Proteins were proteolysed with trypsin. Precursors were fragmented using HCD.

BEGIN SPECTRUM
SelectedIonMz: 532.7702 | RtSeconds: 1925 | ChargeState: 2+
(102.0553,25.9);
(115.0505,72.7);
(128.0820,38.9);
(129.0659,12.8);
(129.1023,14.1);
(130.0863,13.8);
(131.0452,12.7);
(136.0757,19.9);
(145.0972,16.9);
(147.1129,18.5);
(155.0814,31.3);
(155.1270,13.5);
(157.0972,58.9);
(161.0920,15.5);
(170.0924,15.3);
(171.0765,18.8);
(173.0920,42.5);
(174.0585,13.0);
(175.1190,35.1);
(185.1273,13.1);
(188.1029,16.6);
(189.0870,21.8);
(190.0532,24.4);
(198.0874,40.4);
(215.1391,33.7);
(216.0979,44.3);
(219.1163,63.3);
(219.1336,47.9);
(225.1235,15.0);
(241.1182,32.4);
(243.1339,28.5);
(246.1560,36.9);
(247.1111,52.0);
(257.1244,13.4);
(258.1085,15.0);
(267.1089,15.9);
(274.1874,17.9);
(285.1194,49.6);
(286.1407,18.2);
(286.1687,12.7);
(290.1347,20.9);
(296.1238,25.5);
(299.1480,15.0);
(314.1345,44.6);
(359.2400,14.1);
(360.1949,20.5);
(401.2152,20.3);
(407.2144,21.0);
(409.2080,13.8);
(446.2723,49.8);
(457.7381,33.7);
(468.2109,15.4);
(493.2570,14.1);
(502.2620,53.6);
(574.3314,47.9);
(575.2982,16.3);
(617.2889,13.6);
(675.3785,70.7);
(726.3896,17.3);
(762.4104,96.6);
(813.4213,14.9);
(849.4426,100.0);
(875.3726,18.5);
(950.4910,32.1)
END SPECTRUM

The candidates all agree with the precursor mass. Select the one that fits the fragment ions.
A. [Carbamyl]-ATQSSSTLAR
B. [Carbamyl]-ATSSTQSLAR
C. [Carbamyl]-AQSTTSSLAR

Selected: B, [Carbamyl]-ATSSTQSLAR. In terms of matched b and y ions, the counts are 7 for A, 11 for B and 6 for C.

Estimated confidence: 99%
Fragment matches:
ion	m/z
b1	115.0505
y1	175.1190
a2	188.1029
b2-18	198.0874
b2	216.0979
y2	246.1560
b3-18	285.1194
y3	359.2400
y4	446.2723
y5	574.3314
y6	675.3785
y7	762.4104
y8	849.4426
y9	950.4910